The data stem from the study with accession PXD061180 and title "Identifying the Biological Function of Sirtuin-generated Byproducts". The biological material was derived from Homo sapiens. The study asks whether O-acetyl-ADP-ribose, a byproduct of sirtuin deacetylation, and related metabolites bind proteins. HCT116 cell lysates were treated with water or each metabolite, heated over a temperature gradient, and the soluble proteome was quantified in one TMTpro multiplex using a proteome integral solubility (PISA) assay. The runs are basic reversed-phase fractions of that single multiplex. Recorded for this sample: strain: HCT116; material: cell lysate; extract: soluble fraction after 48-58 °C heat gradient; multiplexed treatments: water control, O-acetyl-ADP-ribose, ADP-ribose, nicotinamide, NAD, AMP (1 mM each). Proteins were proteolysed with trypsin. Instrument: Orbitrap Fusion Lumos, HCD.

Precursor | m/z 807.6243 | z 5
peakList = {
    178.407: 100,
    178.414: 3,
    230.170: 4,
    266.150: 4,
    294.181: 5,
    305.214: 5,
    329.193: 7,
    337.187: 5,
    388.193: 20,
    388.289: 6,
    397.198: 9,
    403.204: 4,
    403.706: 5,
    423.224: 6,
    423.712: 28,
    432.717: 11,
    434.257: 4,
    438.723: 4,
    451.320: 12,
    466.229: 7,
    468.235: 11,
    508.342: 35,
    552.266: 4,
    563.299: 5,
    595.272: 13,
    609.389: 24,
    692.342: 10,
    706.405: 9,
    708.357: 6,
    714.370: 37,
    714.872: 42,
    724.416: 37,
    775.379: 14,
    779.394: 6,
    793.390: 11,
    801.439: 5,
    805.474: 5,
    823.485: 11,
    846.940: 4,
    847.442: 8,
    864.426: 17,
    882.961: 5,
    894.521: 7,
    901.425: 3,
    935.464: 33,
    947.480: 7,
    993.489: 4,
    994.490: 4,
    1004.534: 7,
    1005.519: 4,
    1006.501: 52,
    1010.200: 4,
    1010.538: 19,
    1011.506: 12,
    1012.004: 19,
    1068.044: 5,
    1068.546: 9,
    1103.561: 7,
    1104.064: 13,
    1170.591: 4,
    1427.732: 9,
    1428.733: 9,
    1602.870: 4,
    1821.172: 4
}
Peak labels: 451.320 y1 +K[TMTpro] | 508.342 y2 +G | 609.389 y3 +T | 724.416 y4 +D | 823.485 y5 +V | 894.521 y6 +A | 801.439 y13^2+ | 1010.200 y23^3+ | 434.257 b1 +[TMTpro]-E | 563.299 b2 +E | 692.342 b3 +E | 793.390 b4 +T | 864.426 b5 +A | 935.464 b6 +A | 1006.501 b7 +A | 1103.561 b8 +P | 706.405 y4-H2O | 805.474 y5-H2O | 775.379 b4-H2O | 266.150 int(APP) | 294.181 int(PPV) | 337.187 int(AAPP) | 423.224 int(PPVE) | 466.229 int(PPAAE) | 552.266 int(PPVEE) | 595.272 int(PPAAEE) | 305.214 cleaved tag
Leading candidate: [TMTpro]-EEETAAAPPVEEGEEQK[TMTpro]PPAAEELAVDTGK[TMTpro] (confident, 99%)
Calculated mass: 4033.0837 Da; Precursor mass error: +0.4 ppm; Explained intensity: 44%; Order taken from the database: P9-K17, P18-L24